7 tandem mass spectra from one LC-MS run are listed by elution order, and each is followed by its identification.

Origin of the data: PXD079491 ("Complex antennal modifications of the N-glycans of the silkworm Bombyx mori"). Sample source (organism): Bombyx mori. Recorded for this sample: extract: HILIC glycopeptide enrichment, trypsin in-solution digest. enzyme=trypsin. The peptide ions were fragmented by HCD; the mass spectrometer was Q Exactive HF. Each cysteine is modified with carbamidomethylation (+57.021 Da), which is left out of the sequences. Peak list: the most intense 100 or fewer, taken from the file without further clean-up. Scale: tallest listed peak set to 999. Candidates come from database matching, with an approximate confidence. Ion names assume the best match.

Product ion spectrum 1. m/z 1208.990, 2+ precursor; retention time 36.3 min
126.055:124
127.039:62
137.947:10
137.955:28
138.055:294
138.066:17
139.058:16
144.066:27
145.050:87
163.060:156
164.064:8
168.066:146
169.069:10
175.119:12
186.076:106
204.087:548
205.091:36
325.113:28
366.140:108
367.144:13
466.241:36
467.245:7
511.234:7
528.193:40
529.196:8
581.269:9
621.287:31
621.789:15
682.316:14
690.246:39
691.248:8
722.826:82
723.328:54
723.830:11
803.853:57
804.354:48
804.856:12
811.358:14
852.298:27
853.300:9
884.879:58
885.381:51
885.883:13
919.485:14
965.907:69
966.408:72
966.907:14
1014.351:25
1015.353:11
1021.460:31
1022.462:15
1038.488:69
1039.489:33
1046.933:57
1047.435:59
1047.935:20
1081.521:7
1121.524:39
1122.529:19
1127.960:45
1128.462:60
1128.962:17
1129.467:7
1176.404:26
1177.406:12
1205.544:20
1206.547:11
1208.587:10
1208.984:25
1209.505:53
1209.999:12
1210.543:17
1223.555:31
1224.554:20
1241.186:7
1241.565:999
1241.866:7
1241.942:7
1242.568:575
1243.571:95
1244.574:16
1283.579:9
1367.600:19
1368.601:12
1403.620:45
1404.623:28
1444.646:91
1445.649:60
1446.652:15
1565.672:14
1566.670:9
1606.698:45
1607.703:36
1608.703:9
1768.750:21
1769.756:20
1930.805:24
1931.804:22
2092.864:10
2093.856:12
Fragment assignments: Y1+ (1241.565) | Y1+ M+1 (1242.568) | HexNAc oxonium (204.087) | HexNAc fragment oxonium (138.055) | HexNAc-2H2O oxonium (168.066) | HexHexNAc oxonium (366.140) | HexNAc-H2O oxonium (186.076) | Y1+ M+2 (1243.571) | Y2+ (1444.646) | Y2++ (722.826) | Y5++ M+1 (966.408) | Y5++ (965.907) | Y0+ (1038.488) | Y2+ M+1 (1445.649) | Y4++ (884.879) | Y3++ (803.853) | Y2++ M+1 (723.328) | Y4++ M+1 (885.381) | Y3++ M+1 (804.354) | Y3+ (1606.698) | Hex2HexNAc oxonium (528.193) | Y3+ M+1 (1607.703) | y(3)+ (466.241) | HexNAc oxonium M+1 (205.091) | Y0+ M+1 (1039.489) | Y1++ (621.287) | HexNAc fragment oxonium (144.066) | parent++ (1208.984) | Y5+ (1930.805) | Y5+ M+1 (1931.804) | Y4+ (1768.750) | Y4+ M+1 (1769.756) | Y1+ M+3 (1244.574) | HexNAc fragment oxonium M+1 (139.058) | Y2+ M+2 (1446.652) | Y1++ M+1 (621.789) | y(5)+ (682.316) | Y5++ M+2 (966.907) | y(6)+ (811.358) | Y4++ M+2 (885.883) | HexHexNAc oxonium M+1 (367.144) | y(1)+ (175.119) | Y3++ M+2 (804.856) | Y2++ M+2 (723.830) | HexNAc-2H2O oxonium M+1 (169.069) | Y3+ M+2 (1608.703) | Hex2HexNAc oxonium M+1 (529.196) | y(3)+ M+1 (467.245)
Potential peptides:
  LN(HexNAc2Hex6)ETDYQR	90%
Elemental formula: C95H153N15O57
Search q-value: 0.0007
Order taken from the database: L1-N2, T4-D5, Y6-Q7

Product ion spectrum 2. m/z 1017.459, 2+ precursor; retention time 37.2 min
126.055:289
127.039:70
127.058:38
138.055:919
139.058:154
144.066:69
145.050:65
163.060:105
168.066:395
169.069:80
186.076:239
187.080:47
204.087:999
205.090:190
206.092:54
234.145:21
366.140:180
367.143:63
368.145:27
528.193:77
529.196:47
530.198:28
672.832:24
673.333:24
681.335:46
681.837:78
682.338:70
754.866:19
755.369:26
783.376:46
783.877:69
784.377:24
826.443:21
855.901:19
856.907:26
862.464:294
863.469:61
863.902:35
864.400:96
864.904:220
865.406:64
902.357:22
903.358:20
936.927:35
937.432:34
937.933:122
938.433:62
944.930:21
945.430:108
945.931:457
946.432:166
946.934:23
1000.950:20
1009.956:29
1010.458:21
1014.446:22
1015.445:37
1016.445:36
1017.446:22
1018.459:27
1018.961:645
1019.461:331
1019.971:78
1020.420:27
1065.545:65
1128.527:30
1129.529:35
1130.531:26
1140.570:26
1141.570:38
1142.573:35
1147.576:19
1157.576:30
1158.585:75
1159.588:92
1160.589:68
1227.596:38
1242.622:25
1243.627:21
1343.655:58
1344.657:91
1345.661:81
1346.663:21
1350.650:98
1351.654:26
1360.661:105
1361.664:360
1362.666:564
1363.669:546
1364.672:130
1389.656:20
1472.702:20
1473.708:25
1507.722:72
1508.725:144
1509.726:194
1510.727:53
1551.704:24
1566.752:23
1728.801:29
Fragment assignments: HexNAc oxonium (204.087) | HexNAc fragment oxonium (138.055) | HexNAc-2H2O oxonium (168.066) | HexNAc-H2O oxonium (186.076) | HexNAc oxonium M+1 (205.090) | HexHexNAc oxonium (366.140) | HexNAc fragment oxonium M+1 (139.058) | Y1+ (1360.661) | HexNAc-2H2O oxonium M+1 (169.069) | Hex2HexNAc oxonium (528.193) | HexNAc fragment oxonium (144.066) | HexHexNAc oxonium M+1 (367.143) | HexNAc oxonium M+2 (206.092) | Hex2HexNAc oxonium M+1 (529.196) | HexNAc-H2O oxonium M+1 (187.080) | Y0+ (1157.576) | Hex2HexNAc oxonium M+2 (530.198) | HexHexNAc oxonium M+2 (368.145) | y(2)+ (234.145)
Potential peptides:
  ETN(HexNAc2Hex2Fuc1)ESHILSK	90%
Elemental formula: C82H136N16O43
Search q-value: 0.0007
Order taken from the database: E1-L8, S9-K10

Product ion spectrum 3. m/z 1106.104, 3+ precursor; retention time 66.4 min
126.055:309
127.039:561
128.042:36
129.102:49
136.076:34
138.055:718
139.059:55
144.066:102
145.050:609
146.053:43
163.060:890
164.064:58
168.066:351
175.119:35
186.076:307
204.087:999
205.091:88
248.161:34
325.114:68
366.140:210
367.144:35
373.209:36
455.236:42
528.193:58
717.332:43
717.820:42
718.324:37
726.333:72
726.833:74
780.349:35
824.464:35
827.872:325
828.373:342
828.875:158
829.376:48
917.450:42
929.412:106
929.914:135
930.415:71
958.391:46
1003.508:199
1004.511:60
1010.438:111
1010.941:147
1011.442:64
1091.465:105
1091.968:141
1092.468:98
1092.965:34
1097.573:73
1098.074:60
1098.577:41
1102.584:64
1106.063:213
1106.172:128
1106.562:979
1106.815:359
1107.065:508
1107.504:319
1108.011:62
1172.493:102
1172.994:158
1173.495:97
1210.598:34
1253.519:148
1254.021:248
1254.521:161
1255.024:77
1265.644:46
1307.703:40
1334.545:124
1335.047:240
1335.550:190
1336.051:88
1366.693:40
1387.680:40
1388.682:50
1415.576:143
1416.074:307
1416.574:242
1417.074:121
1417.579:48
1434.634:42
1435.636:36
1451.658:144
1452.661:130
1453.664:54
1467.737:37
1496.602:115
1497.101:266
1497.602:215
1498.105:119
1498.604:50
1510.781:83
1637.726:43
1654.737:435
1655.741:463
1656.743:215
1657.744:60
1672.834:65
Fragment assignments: HexNAc oxonium (204.087) | HexNAc fragment oxonium (138.055) | Y1+ M+1 (1655.741) | Y1+ (1654.737) | HexNAc-2H2O oxonium (168.066) | Y1++ M+1 (828.373) | Y1++ (827.872) | HexNAc-H2O oxonium (186.076) | Y1+ M+2 (1656.743) | HexHexNAc oxonium (366.140) | Y1++ M+2 (828.875) | Y5++ M+1 (1172.994) | Y3++ M+1 (1010.941) | Y0+ (1451.658) | Y4++ M+1 (1091.968) | Y2++ M+1 (929.914) | Y0+ M+1 (1452.661) | Y3++ (1010.438) | Y2++ (929.412) | Y4++ (1091.465) | Y5++ (1172.493) | HexNAc fragment oxonium (144.066) | Y4++ M+2 (1092.468) | Y5++ M+2 (1173.495) | HexNAc oxonium M+1 (205.091) | Y0++ M+1 (726.833) | Y0++ (726.333) | Y2++ M+2 (930.415) | Y3++ M+2 (1011.442) | Y1+ M+3 (1657.744) | Hex2HexNAc oxonium (528.193) | HexNAc fragment oxonium M+1 (139.059) | Y0+ M+2 (1453.664) | y(1)-H2O+ (129.102) | Y1++ M+3 (829.376) | y(6)+ (717.332) | y(4)+ (455.236) | y(8)+ (917.450) | HexHexNAc oxonium M+1 (367.144) | Y4++ M+3 (1092.965) | immonium Y (136.076)
Potential peptides:
  YAAN(HexNAc2Hex9)DSLFDNGHK	90%
Elemental formula: C133H206N20O77
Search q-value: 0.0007
Order taken from the database: Y1-D5, S6-L7, F8-D9, N10-K13

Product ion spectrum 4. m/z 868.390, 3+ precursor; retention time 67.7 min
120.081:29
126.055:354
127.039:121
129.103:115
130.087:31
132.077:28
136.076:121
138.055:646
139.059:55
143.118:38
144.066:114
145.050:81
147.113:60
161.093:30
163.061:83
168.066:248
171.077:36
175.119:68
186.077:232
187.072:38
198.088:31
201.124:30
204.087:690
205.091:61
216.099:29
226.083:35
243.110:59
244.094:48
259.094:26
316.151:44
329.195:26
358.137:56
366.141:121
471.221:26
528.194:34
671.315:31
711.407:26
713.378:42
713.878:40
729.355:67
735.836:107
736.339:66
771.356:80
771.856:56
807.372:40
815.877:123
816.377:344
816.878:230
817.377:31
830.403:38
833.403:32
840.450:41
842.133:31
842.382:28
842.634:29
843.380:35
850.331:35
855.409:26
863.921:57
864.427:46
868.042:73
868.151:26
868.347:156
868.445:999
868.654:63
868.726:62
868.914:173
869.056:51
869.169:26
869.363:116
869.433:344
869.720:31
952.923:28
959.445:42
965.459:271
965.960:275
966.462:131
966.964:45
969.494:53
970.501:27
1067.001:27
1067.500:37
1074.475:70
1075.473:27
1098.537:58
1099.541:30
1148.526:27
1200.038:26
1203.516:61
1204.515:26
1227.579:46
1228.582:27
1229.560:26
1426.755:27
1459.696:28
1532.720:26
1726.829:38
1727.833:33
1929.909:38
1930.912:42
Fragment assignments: HexNAc oxonium (204.087) | HexNAc fragment oxonium (138.055) | Y1++ M+1 (965.960) | Y1++ (965.459) | HexNAc-2H2O oxonium (168.066) | HexNAc-H2O oxonium (186.077) | Y1++ M+2 (966.462) | HexHexNAc oxonium (366.141) | immonium Y (136.076) | y(1)-H2O+ (129.103) | HexNAc fragment oxonium (144.066) | HexNAc oxonium M+1 (205.091) | y(1)+ (147.113) | b(2)+ (243.110) | Y0++ (863.921) | b(3)+ (358.137) | HexNAc fragment oxonium M+1 (139.059) | int QD (244.094) | Y0++ M+1 (864.427) | Y1++ M+3 (966.964) | Y1+ M+1 (1930.912) | Y0+ (1726.829) | Y1+ (1929.909) | Y2++ M+1 (1067.500) | b(2)-NH3+ (226.083) | Hex2HexNAc oxonium (528.194) | Y0+ M+1 (1727.833) | int NT-H2O (198.088) | y(1)-NH3+ (130.087) | int NT (216.099) | Y2++ (1067.001) | b(4)+ (471.221)
Potential peptides:
  NQDLNTGN(HexNAc2Hex2Fuc1)STYSSVVK	90%
Elemental formula: C105H171N23O53
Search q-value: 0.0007
Order taken from the database: N1-Q2, N5-V15

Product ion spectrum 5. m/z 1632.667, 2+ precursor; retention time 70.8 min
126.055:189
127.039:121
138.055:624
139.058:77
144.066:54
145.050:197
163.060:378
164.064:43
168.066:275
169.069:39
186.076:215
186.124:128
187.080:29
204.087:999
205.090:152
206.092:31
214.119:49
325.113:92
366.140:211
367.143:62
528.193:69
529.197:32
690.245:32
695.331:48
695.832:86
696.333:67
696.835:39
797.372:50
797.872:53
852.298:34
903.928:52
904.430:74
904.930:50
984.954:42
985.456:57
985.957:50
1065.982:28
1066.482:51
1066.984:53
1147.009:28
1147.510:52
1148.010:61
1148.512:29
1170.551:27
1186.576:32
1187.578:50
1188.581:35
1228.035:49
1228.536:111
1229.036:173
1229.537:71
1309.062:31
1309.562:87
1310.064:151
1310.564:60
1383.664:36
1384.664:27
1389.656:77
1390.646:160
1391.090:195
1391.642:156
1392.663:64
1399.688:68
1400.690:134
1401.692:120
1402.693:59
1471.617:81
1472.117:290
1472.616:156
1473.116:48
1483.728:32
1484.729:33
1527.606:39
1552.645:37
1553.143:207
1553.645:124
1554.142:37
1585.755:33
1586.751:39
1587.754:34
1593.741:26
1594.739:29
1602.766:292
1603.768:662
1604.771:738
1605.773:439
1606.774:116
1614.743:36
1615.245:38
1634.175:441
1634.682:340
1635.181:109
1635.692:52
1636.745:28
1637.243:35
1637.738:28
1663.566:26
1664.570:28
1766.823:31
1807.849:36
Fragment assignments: HexNAc oxonium (204.087) | HexNAc fragment oxonium (138.055) | Y1+ (1602.766) | HexNAc-2H2O oxonium (168.066) | HexNAc-H2O oxonium (186.076) | HexHexNAc oxonium (366.140) | HexNAc oxonium M+1 (205.090) | a(2)+ (186.124) | HexNAc fragment oxonium M+1 (139.058) | Hex2HexNAc oxonium (528.193) | Y0+ (1399.688) | HexHexNAc oxonium M+1 (367.143) | HexNAc fragment oxonium (144.066) | b(2)+ (214.119) | HexNAc-2H2O oxonium M+1 (169.069) | Hex2HexNAc oxonium M+1 (529.197) | y(10)+ (1186.576) | HexNAc oxonium M+2 (206.092) | HexNAc-H2O oxonium M+1 (187.080)
Potential peptides:
  NVPLSYN(HexNAc2Hex9)STNYK	90%
Elemental formula: C132H210N18O76
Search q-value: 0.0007
Order taken from the database: N1-V2, P3-K12

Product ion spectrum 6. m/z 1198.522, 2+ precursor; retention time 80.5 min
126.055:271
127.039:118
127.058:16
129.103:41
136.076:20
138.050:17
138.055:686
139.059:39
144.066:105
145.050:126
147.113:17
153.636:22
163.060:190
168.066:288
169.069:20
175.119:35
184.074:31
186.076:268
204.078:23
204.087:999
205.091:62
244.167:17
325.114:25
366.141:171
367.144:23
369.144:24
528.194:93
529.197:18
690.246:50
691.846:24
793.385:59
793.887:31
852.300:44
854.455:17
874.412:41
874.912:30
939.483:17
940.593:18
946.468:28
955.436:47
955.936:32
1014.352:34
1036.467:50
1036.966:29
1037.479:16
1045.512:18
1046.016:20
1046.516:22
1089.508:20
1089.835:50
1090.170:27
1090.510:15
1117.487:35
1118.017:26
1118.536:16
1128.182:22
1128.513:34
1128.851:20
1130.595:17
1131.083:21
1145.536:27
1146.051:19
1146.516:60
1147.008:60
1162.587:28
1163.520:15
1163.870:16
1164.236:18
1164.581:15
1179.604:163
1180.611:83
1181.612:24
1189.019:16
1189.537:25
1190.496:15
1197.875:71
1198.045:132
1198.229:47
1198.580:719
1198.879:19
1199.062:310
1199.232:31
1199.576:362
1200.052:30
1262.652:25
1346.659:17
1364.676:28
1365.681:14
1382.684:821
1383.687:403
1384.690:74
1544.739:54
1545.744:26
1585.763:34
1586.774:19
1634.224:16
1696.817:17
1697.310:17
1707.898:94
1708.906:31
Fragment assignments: HexNAc oxonium (204.087) | Y1+ (1382.684) | HexNAc fragment oxonium (138.055) | Y1+ M+1 (1383.687) | HexNAc-2H2O oxonium (168.066) | HexNAc-H2O oxonium (186.076) | HexHexNAc oxonium (366.141) | Y0+ (1179.604) | HexNAc fragment oxonium (144.066) | Hex2HexNAc oxonium (528.194) | Y0+ M+1 (1180.611) | Y1+ M+2 (1384.690) | HexNAc oxonium M+1 (205.091) | Y2++ (793.385) | Y5++ (1036.467) | Y4++ (955.436) | y(1)-H2O+ (129.103) | Y3++ (874.412) | HexNAc fragment oxonium M+1 (139.059) | Y2+ (1585.763) | Y4++ M+1 (955.936) | Y2++ M+1 (793.887) | Y3++ M+1 (874.912) | Y5++ M+1 (1036.966) | b(8)+ (946.468) | Y1++ (691.846) | Y0+ M+2 (1181.612) | HexHexNAc oxonium M+1 (367.144) | HexNAc-2H2O oxonium M+1 (169.069) | Y2+ M+1 (1586.774) | Hex2HexNAc oxonium M+1 (529.197) | y(1)+ (147.113)
Potential peptides:
  DSIQFQN(HexNAc2Hex5)LSK	90%
Elemental formula: C97H158N16O53
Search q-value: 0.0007
Order taken from the database: D1-L8

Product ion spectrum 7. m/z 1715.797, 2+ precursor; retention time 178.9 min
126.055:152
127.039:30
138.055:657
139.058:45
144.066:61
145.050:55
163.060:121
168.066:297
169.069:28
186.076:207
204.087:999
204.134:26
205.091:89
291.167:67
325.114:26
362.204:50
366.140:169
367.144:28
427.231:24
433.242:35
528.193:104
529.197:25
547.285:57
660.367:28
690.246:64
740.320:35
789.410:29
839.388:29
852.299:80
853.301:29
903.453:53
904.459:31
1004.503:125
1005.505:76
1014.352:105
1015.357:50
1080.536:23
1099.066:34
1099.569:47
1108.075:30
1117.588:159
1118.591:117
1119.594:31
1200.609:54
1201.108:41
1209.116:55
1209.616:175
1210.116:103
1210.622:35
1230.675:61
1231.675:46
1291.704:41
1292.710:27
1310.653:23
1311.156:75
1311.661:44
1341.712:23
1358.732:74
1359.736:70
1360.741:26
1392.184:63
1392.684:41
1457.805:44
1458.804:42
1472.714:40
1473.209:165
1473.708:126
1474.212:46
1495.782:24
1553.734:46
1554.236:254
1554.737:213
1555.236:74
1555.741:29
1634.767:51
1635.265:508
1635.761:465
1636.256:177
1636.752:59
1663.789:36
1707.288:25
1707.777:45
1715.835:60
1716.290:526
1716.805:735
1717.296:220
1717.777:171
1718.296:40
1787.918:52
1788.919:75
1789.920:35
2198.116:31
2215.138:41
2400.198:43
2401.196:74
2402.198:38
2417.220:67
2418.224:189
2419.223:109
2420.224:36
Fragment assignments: HexNAc oxonium (204.087) | HexNAc fragment oxonium (138.055) | HexNAc-2H2O oxonium (168.066) | HexNAc-H2O oxonium (186.076) | Y1+ M+1 (2418.224) | HexHexNAc oxonium (366.140) | y(11)+ (1117.588) | y(10)+ (1004.503) | y(11)+ M+1 (1118.591) | Y1+ M+2 (2419.223) | Hex2HexNAc oxonium (528.193) | HexNAc oxonium M+1 (205.091) | y(10)+ M+1 (1005.505) | y(17)+ M+1 (1788.919) | y(13)+ (1358.732) | y(13)+ M+1 (1359.736) | y(3)+ (291.167) | Y1+ (2417.220) | y(12)+ (1230.675) | HexNAc fragment oxonium (144.066) | y(6)+ (547.285) | Y1++ (1209.116) | y(9)+ (903.453) | y(17)+ (1787.918) | y(4)+ (362.204) | Y5++ (1553.734) | y(12)+ M+1 (1231.675) | HexNAc fragment oxonium M+1 (139.058) | y(14)+ (1457.805) | y(14)+ M+1 (1458.804) | Y4++ (1472.714) | Y1+ M+3 (2420.224) | y(17)+ M+2 (1789.920) | b(7)-NH3+ (740.320) | y(5)+ (433.242) | y(9)+ M+1 (904.459) | y(11)+ M+2 (1119.594) | y(8)+ (789.410) | b(8)-NH3+ (839.388) | y(7)+ (660.367) | HexHexNAc oxonium M+1 (367.144) | HexNAc-2H2O oxonium M+1 (169.069) | y(2)+ (204.134) | y(13)+ M+2 (1360.741) | Hex2HexNAc oxonium M+1 (529.197) | b(4)+ (427.231) | Y2++ (1310.653) | y(13)-NH3+ (1341.712) | b(10)-NH3+ (1080.536)
Potential peptides:
  QANISNEVQILTNELNAASGK plus an N-glycan near 1216 Da; its composition is open	90%